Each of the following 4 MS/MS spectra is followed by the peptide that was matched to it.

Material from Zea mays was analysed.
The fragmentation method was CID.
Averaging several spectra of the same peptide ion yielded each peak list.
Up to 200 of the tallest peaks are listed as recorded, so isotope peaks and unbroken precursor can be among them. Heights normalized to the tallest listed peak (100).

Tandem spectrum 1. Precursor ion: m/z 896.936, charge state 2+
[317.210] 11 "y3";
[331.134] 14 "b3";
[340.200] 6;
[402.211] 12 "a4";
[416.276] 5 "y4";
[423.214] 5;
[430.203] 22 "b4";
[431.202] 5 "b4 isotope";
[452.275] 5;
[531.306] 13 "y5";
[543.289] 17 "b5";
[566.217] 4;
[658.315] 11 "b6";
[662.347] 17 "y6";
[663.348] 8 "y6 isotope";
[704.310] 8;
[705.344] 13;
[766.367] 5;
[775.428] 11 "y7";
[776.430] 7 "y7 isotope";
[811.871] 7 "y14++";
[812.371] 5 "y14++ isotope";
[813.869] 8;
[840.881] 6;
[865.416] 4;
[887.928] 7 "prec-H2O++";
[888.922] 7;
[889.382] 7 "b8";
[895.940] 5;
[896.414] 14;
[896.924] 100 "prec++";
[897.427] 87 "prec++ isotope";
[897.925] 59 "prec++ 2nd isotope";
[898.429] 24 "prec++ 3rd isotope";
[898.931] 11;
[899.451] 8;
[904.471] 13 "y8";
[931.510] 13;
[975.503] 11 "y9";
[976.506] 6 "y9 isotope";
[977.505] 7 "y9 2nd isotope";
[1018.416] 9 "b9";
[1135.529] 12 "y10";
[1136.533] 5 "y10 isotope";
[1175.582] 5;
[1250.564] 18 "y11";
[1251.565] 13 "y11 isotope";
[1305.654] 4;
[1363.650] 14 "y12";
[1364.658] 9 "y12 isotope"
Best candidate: LGC(cam)VLDC(cam)AELMDVVAK, high
Theoretical neutral mass: 1791.8569 Da; Cleavages seen: 12 of 15

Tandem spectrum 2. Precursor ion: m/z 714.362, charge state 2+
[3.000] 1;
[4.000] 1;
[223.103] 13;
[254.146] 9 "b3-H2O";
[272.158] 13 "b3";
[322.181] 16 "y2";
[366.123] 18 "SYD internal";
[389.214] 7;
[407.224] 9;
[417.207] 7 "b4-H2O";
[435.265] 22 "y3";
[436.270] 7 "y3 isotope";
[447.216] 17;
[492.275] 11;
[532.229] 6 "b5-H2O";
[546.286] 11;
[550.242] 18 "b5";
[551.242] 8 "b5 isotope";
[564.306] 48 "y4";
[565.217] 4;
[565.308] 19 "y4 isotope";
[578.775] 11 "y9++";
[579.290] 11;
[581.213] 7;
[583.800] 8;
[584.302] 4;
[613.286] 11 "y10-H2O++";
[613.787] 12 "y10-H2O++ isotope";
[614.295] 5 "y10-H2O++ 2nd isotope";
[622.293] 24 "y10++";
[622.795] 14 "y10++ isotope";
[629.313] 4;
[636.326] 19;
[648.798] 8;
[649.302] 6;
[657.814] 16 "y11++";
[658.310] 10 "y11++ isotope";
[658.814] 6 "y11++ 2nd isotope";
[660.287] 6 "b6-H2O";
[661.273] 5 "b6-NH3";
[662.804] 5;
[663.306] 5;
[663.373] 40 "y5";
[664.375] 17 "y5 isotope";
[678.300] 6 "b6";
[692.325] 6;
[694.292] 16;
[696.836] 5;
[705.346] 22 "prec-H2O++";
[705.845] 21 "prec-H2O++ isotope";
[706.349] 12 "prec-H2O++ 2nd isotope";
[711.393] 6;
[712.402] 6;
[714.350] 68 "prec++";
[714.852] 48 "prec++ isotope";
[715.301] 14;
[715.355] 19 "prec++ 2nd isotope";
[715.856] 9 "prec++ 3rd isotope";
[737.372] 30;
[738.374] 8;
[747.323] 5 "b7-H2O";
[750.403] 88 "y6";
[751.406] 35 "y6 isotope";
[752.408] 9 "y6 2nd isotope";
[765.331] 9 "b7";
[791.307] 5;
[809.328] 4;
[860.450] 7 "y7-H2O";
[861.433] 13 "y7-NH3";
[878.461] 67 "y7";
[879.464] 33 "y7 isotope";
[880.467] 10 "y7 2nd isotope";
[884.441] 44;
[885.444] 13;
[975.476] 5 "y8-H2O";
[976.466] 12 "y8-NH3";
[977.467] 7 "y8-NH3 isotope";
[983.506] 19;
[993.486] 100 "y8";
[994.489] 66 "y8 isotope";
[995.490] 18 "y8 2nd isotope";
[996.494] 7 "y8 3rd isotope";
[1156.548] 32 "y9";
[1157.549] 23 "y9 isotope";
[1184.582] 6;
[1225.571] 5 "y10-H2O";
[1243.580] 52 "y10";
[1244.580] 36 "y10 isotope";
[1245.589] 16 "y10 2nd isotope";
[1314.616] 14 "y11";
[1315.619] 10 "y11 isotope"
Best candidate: LASYDQSVELFR, high
Theoretical neutral mass: 1426.7092 Da; Cleavages seen: 10 of 11

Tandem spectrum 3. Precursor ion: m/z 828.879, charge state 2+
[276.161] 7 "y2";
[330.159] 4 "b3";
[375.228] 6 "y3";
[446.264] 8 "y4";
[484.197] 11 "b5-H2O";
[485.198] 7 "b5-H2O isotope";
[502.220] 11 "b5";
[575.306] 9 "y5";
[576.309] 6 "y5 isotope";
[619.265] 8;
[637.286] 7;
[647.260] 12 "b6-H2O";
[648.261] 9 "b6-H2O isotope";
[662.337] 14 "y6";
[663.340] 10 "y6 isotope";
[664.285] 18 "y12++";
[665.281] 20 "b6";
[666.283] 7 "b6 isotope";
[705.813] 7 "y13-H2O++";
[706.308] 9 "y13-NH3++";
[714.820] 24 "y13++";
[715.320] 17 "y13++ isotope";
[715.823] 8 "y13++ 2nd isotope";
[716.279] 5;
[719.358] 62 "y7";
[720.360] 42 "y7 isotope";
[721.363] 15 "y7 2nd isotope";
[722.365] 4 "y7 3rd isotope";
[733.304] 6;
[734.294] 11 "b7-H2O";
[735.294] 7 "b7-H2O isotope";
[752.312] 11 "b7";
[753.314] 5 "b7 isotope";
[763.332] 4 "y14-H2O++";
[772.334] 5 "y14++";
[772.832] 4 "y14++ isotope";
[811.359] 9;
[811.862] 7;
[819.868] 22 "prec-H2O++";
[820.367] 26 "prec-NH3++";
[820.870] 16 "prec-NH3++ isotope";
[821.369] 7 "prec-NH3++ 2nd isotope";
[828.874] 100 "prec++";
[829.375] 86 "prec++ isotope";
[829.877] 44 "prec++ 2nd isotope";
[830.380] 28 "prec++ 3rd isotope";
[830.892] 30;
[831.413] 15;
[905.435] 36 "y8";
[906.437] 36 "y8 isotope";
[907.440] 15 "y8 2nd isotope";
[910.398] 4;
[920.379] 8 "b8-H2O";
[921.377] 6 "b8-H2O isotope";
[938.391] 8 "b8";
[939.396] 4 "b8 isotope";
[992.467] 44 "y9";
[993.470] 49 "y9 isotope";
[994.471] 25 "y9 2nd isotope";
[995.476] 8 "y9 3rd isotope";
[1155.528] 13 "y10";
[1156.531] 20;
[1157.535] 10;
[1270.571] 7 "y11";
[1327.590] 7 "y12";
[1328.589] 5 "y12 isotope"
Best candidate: LDTGN(deam)YSWGSEAVTR, high
Theoretical neutral mass: 1655.7427 Da; Cleavages seen: 13 of 14

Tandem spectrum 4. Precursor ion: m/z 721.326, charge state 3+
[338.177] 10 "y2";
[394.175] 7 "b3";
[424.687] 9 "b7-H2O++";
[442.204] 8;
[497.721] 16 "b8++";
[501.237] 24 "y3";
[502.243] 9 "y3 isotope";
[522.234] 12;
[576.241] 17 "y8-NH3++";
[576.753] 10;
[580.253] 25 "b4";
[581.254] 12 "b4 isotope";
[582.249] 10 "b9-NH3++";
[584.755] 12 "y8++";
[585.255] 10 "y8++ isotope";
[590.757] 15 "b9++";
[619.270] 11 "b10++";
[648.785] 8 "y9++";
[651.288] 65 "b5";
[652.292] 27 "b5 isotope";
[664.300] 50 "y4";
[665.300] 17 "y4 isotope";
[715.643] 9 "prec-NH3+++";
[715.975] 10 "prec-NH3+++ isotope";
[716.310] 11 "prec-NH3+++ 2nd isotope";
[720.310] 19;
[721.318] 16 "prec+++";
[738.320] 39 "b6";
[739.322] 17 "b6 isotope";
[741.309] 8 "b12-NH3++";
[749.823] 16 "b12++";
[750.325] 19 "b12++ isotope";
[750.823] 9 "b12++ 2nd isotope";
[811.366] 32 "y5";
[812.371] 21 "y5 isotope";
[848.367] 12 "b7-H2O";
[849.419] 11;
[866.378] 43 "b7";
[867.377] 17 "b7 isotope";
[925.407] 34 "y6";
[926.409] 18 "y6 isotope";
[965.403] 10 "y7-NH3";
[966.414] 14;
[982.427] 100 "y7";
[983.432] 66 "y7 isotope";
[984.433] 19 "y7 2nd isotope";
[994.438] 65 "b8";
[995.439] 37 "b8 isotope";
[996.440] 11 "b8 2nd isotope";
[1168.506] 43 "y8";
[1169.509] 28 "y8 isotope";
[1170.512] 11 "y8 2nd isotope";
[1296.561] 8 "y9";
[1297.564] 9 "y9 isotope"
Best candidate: HQQWASQQWGNFYYYR, high
Theoretical neutral mass: 2160.9555 Da; Cleavages seen: 12 of 15